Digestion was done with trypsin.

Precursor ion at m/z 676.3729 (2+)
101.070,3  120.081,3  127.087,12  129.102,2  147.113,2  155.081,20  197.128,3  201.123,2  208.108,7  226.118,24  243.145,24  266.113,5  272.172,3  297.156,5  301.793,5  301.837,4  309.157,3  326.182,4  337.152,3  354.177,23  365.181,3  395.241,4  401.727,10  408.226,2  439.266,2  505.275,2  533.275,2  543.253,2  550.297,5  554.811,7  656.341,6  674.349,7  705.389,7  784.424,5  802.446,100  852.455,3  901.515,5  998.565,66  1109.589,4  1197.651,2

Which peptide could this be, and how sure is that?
{"GPAQPVPPSGGFLK": 0.99}

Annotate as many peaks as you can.
| m/z | ion |
|---|---|
| 101.07 | immonium Q |
| 120.08 | immonium F |
| 127.09 | a2+ |
| 129.10 | y1-H2O+ |
| 147.11 | y1+ |
| 155.08 | b2+ |
| 197.13 | int. PV |
| 208.11 | b3-H2O+ |
| 226.12 | b3+ |
| 297.16 | int. PAQ |
| 326.18 | a4+ |
| 337.15 | b4-NH3+ |
| 354.18 | b4+ |
| 401.73 | y8++ |
| 533.28 | b6-NH3+ |
| 543.25 | int. PPSGGF |
| 550.30 | b6+ |
| 554.81 | y11-H2O++ |
| 705.39 | y7+ |
| 802.45 | y8+ |
| 901.52 | y9+ |
| 998.57 | y10+ |
| 1109.59 | y11-NH3+ |
| 1197.65 | y12+ |

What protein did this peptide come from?
Peptidase S59 domain-containing protein (SMACR_03414, A0A8S8ZGR2), residues 1267 to 1280.

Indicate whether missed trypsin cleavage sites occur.
It has none.

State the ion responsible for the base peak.
m/z 802.446 is assigned as y8+, that is, the last 8 residues (PPSGGFLK), charge 1+.